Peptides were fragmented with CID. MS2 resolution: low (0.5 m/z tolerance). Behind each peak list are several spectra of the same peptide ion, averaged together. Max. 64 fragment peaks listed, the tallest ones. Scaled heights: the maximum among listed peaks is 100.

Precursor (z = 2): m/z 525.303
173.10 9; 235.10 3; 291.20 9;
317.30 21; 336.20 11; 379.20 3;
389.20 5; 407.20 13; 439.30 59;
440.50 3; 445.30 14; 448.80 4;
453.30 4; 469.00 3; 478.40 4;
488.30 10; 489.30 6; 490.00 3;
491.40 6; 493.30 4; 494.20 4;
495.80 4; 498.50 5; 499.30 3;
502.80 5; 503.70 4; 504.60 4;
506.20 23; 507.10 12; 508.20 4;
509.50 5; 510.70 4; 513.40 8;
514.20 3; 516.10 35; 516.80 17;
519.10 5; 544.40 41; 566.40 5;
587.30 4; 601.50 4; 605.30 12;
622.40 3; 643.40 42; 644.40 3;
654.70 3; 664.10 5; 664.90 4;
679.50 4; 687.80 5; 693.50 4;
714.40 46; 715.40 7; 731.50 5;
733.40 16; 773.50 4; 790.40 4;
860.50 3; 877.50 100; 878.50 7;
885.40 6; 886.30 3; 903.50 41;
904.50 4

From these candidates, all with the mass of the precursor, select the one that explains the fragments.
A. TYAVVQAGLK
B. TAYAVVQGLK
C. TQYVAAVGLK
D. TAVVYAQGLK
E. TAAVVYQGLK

TAYAVVQGLK, option B. b and y ions matched: 7 for A, 15 for B, 4 for C, 11 for D and 9 for E.

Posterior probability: 0.99
Assigned peaks: {"y3": 317.30, "y4": 445.30, "y5": 544.40, "y6": 643.40, "y7": 714.40, "y8": 877.50, "y8²⁺": 439.30, "b2": 173.10, "b3": 336.20, "b4": 407.20, "b5": 506.20, "b6": 605.30, "b7": 733.40, "b8": 790.40, "b9": 903.50, "y8-NH3": 860.50, "b4-H2O": 389.20, "b5-H2O": 488.30, "b6-H2O": 587.30, "b9-H2O": 885.40, "a4": 379.20, "p-H2O²⁺": 516.10, "y6+i": 644.40, "y8+i": 878.50, "b9-H2O+i": 886.30, "b9+i": 904.50}